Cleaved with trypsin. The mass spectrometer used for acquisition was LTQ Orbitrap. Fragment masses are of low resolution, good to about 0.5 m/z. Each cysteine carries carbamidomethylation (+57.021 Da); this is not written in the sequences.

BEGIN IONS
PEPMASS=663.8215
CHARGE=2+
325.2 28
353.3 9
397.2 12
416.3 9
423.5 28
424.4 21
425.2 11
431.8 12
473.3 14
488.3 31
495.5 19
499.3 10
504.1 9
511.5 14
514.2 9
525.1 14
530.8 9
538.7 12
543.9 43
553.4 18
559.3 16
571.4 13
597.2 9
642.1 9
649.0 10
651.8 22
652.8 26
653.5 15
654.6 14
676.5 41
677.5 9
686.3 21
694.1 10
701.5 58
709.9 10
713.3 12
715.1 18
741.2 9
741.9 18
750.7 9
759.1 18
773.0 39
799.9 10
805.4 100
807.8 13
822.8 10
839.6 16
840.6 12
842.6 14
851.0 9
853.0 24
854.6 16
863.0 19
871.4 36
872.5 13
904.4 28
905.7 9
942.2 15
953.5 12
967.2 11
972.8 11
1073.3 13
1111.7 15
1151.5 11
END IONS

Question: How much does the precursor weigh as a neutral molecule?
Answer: The expression (m/z − 1.00728) × 2 evaluates to 1325.628 Da.

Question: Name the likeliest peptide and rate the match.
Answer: AAS(ph)LVEGMLEVK
Reliability: 0.99
Other possibilities: none

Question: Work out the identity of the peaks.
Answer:
b4-98: 325.2
y4: 488.3
y10-98^2+: 543.9
b6-98: 553.4
y6: 676.5
y6 isotope: 677.5
y7: 805.4
b8: 839.6
b9-98: 854.6
y8: 904.4